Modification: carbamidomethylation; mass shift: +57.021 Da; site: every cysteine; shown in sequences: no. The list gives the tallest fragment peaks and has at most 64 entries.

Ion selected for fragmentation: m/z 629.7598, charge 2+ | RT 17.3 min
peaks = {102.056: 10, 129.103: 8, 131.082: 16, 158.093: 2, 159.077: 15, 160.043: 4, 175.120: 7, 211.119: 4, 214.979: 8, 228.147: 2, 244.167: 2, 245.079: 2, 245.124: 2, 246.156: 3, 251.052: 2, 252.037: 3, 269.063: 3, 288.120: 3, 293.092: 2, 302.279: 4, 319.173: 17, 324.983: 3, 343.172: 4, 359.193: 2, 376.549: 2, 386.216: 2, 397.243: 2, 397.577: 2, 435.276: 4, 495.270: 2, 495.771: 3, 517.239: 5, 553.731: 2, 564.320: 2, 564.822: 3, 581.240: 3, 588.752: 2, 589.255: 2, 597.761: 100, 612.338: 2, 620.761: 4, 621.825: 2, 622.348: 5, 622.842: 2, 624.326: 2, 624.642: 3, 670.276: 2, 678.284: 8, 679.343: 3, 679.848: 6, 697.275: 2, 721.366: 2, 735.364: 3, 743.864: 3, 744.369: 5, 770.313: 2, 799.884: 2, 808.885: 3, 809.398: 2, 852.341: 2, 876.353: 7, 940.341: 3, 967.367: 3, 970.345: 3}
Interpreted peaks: [(175.120, "y1"), (319.173, "y3"), (581.240, "y5"), (228.147, "b2"), (343.172, "b3"), (678.284, "b6"), (940.341, "b8"), (158.093, "y1-NH3"), (245.124, "y2-NH3"), (517.239, "y5-CH4SO"), (211.119, "b2-NH3"), (876.353, "b8-CH4SO"), (597.761, "parent-CH4SO²⁺"), (620.761, "parent-H2O²⁺")]
Top hit: ARDGYDM(ox)DGSR, 0.99
Mods: oxidation on M7
Formula: C48H75N17O21S
Calculated monoisotopic mass: 1257.5044 Da
Precursor error: +0.5 ppm
Intensity explained: 48%
Cleavages seen: 5 of 10
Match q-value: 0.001
Protein match: RRM domain-containing protein (Esi_0000_0324, D8LB97)
Location: 59-69
Neutral mass: 1257.505 Da

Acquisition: Biological source: Ectocarpus siliculosus. Digestion enzyme: trypsin. Acquisition: HCD on Q Exactive HF-X.